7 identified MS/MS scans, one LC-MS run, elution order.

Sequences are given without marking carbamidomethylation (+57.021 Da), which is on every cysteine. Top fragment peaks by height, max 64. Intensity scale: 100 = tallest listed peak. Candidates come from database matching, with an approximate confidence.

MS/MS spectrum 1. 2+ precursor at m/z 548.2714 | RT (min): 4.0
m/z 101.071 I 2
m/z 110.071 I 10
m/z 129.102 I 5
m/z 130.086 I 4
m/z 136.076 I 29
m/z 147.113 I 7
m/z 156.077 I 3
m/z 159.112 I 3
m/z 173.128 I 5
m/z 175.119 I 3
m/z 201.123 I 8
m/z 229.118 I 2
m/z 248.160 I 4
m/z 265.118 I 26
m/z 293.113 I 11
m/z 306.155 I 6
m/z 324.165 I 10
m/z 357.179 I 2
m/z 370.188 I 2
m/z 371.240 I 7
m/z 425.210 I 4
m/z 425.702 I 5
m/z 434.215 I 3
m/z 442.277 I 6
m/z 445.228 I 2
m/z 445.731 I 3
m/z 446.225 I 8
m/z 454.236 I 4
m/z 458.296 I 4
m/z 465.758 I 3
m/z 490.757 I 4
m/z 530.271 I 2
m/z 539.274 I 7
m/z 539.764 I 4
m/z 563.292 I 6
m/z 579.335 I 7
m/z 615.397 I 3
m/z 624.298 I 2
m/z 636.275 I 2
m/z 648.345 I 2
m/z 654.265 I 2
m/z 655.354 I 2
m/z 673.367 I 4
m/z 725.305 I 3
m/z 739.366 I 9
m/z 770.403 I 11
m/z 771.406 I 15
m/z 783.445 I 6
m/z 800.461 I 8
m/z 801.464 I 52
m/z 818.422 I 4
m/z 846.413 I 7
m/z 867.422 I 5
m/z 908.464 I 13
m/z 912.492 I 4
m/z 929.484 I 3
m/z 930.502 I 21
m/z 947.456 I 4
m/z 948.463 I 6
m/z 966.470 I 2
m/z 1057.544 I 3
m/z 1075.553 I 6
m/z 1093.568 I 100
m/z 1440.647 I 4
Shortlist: {"DLQCHAPVR": "confident"}
Modified residues: only the fixed ones
Precursor mass error: -0.8 ppm
Share of listed intensity explained: 17%
Backbone bonds with an ion: 7 of 8
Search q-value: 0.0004
Precursor neutral mass: 1094.528 Da
Explained peaks:
110.071 imm H
739.366 y6+
201.123 a2+
539.274 precursor-H2O++
579.335 y5+
371.240 y3+
442.277 y4+
867.422 y7+
425.702 y7-NH3++
539.764 precursor-NH3++
490.757 y8++
175.119 y1+
434.215 y7++
725.305 b6+
370.188 y6++
101.071 imm Q
229.118 b2+
654.265 b5+
357.179 b3+

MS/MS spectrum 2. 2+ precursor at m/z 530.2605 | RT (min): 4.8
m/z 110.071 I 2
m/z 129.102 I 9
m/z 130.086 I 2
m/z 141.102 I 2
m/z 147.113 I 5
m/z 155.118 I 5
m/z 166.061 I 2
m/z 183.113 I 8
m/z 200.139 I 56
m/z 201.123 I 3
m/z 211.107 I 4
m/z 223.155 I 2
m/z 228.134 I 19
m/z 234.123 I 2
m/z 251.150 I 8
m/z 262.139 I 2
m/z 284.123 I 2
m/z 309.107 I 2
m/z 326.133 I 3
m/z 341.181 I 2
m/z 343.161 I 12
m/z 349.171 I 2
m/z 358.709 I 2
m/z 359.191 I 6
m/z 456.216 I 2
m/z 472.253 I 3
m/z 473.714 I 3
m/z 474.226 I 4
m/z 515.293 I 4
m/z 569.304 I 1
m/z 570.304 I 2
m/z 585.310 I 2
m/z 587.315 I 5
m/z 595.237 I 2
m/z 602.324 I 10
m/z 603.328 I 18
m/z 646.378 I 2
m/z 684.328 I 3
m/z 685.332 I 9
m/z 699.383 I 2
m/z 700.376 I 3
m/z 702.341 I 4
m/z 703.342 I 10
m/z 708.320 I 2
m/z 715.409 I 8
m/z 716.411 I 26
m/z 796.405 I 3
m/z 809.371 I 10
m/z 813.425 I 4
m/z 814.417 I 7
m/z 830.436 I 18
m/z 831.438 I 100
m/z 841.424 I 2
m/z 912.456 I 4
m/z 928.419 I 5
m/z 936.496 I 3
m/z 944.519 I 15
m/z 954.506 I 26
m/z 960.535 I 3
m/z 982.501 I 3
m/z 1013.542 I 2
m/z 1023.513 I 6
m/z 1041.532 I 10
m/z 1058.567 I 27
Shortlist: {"LHTIMDSDK": "fairly confident"}
Modified residues: none
Precursor mass error: -0.2 ppm
Share of listed intensity explained: 10%
Backbone bonds with an ion: 7 of 8
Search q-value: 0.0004
Precursor neutral mass: 1058.506 Da
Explained peaks:
809.371 y7+
129.102 y1-H2O+
251.150 b2+
928.419 y8-H2O+
147.113 y1+
473.714 y8++
130.086 y1-NH3+
349.171 y3+
595.237 y5+
110.071 imm H
708.320 y6+
223.155 a2+
262.139 y2+

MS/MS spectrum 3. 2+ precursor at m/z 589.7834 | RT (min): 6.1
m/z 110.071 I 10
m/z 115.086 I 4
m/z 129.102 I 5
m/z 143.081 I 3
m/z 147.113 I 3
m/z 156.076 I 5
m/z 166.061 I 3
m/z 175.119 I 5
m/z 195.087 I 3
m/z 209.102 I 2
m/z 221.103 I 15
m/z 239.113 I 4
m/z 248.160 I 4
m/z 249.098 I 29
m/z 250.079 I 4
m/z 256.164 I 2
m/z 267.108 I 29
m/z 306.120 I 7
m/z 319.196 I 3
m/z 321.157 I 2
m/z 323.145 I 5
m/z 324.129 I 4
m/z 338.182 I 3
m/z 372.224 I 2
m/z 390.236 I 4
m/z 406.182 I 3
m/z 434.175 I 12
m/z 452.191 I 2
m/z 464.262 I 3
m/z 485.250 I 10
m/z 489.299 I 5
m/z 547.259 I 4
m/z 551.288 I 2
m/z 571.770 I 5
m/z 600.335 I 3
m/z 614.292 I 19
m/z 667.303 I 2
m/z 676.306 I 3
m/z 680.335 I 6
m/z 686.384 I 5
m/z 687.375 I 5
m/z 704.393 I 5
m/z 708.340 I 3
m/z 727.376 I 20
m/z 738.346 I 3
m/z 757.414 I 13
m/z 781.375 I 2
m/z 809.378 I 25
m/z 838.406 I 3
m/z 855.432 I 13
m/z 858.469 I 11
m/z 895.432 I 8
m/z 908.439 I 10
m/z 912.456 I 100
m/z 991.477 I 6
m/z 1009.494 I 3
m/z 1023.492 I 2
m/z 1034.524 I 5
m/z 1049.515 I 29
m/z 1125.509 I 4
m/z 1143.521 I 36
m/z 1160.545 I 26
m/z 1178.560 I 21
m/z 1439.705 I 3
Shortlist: {"EHGQIEFYR": "confident"}
Modified residues: none
Precursor mass error: +0.5 ppm
Share of listed intensity explained: 57%
Backbone bonds with an ion: 8 of 8
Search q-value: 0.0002
Precursor neutral mass: 1177.552 Da
Explained peaks:
912.456 y7+
249.098 b2-H2O+
1049.515 y8+
267.108 b2+
1178.560 precursor+
727.376 y5+
614.292 y4+
855.432 y6+
434.175 b4-H2O+
485.250 y3+
110.071 imm H
895.432 y7-NH3+
306.120 b3-H2O+
175.119 y1+
323.145 int(HGQ)
324.129 b3+
547.259 b5-H2O+
239.113 a2+
338.182 y2+
838.406 y6-NH3+
676.306 b6-H2O+
195.087 int(HG)
321.157 y2-NH3+
452.191 b4+

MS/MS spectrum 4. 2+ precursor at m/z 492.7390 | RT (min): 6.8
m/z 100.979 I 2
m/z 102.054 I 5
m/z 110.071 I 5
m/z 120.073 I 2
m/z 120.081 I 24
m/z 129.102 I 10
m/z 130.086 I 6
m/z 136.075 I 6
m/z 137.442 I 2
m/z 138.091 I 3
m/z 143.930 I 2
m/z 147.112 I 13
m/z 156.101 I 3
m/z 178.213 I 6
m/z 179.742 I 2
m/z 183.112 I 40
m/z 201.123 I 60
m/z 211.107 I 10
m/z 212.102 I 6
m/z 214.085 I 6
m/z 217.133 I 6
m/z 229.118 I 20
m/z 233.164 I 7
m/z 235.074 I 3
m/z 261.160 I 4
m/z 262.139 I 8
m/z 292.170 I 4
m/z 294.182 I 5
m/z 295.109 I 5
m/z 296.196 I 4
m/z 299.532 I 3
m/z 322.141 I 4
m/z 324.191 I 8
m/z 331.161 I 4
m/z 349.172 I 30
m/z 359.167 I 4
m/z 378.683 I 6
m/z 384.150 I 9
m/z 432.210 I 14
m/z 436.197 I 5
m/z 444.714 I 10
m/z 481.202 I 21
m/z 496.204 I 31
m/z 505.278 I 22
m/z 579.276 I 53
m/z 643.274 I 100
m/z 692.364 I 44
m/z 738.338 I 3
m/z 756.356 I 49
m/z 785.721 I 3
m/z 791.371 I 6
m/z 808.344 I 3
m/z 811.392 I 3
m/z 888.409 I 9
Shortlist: {"EVIFM[Oxidation]SDK": "confident"}
Modified residues: oxidation on M5
Precursor mass error: +0.1 ppm
Share of listed intensity explained: 72%
Backbone bonds with an ion: 6 of 7
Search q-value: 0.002
Precursor neutral mass: 983.463 Da
Explained peaks:
643.274 y5+
201.123 a2+
579.276 y5-CH4SO+
756.356 y6+
692.364 y6-CH4SO+
496.204 y4+
349.172 y3+
120.081 imm F
229.118 b2+
432.210 y4-CH4SO+
147.112 y1+
211.107 b2-H2O+
129.102 y1-H2O+
324.191 b3-H2O+
262.139 y2+
233.164 int(IF-CO)
378.683 y6++
130.086 y1-NH3+
102.054 a1+
295.109 int(FM[Oxidation])
331.161 y3-H2O+
261.160 int(IF)
322.141 y5++
235.074 int(M[Oxidation]S)

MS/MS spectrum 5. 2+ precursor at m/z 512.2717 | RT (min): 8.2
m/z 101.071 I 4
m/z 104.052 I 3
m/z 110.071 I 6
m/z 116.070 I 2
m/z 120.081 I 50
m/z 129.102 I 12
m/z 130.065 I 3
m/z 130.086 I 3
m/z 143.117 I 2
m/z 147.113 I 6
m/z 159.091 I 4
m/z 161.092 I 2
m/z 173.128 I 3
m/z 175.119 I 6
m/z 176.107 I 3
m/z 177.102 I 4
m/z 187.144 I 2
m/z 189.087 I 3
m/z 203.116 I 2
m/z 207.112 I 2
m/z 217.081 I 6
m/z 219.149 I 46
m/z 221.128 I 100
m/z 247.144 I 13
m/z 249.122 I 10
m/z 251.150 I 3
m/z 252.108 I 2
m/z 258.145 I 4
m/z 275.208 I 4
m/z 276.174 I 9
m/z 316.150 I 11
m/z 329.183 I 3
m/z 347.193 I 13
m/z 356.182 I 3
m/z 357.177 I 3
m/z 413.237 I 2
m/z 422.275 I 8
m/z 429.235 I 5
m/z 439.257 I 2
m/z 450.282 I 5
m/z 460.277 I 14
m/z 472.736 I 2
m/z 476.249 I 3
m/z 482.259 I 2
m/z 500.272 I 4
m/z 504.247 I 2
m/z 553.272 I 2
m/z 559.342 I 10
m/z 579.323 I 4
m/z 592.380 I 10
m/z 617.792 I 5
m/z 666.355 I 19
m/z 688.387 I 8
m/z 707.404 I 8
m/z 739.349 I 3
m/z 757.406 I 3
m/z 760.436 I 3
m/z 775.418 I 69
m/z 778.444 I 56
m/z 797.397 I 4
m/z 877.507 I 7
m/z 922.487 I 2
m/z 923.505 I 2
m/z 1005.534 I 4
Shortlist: {"TFSEVLAEK": "confident"}
Modified residues: none
Precursor mass error: +0.4 ppm
Share of listed intensity explained: 53%
Backbone bonds with an ion: 7 of 8
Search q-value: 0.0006
Precursor neutral mass: 1022.529 Da
Explained peaks:
221.128 a2+
775.418 y7+
120.081 imm F
460.277 y4+
347.193 y3+
129.102 y1-H2O+
316.150 int(SEV)
559.342 y5+
249.122 b2+
688.387 y6+
147.113 y1+
217.081 int(SE)
429.235 int(SEVL)
258.145 y2-H2O+
130.086 y1-NH3+
757.406 y7-H2O+
329.183 y3-H2O+
922.487 y8+
413.237 int(EVLA)
Looks chimeric with: STLHNWMSEFKR, charge 3, m/z 512.59; its peaks: y1+ 175.119, b2+ 189.087, y3+ 450.282, b5+ 553.272, y4+ 579.323, y5+ 666.355, b6+ 739.349, y6+ 797.397

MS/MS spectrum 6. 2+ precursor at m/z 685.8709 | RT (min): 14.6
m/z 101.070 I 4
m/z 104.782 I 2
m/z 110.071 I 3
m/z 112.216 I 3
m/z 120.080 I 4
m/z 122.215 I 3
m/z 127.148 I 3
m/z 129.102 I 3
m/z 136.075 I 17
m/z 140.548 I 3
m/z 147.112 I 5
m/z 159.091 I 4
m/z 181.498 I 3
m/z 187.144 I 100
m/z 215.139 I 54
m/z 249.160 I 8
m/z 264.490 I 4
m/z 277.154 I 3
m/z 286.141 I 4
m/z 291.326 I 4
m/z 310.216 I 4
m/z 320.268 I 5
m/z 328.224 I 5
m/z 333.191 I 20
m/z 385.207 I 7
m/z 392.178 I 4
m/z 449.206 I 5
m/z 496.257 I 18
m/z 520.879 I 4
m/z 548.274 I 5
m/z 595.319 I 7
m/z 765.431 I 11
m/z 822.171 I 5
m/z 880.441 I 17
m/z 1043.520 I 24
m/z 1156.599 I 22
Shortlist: {"TLLYDGLVYWK": "confident"}
Modified residues: none
Precursor mass error: -0.7 ppm
Share of listed intensity explained: 85%
Backbone bonds with an ion: 8 of 10
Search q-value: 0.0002
Precursor neutral mass: 1369.727 Da
Explained peaks:
187.144 a2+
215.139 b2+
1043.520 y8+
1156.599 y9+
333.191 y2+
496.257 y3+
136.075 imm Y
880.441 y7+
765.431 y6+
249.160 int(LY-CO)
595.319 y4+
385.207 int(DGLV)
147.112 y1+
328.224 b3+
286.141 int(DGL)
310.216 b3-H2O+
159.091 imm W
392.178 int(LYD)
277.154 int(LY)
129.102 y1-H2O+

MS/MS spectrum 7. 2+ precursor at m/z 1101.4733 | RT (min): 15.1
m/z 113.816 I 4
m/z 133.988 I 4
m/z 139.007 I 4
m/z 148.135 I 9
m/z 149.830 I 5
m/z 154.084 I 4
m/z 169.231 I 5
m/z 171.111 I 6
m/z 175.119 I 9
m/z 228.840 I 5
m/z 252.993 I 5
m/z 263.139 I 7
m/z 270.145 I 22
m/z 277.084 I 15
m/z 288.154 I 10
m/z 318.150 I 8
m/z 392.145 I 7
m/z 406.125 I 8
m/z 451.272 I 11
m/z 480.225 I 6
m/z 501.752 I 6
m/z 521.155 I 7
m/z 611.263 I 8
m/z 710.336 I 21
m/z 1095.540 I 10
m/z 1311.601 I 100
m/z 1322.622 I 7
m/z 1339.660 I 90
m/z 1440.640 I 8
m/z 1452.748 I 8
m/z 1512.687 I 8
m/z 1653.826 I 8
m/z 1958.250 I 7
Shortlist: {"GLM[Oxidation]EEDAEPIFEDVMMSSR": "fairly confident"}
Modified residues: oxidation on M3
Precursor mass error: -0.3 ppm
Share of listed intensity explained: 42%
Backbone bonds with an ion: 8 of 18
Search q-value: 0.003
Precursor neutral mass: 2200.932 Da
Explained peaks:
1311.601 y11+
710.336 y6+
175.119 y1+
1440.640 y12+
611.263 y5+
318.150 b3+
406.125 int(M[Oxidation]EE)
521.155 int(M[Oxidation]EED)
392.145 int(FED)
171.111 b2+
480.225 y4+

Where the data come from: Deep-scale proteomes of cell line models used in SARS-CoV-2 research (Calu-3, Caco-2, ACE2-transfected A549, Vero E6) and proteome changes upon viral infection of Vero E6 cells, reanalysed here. Proteolytic enzyme: trypsin. The spectra were recorded on Orbitrap Fusion Lumos.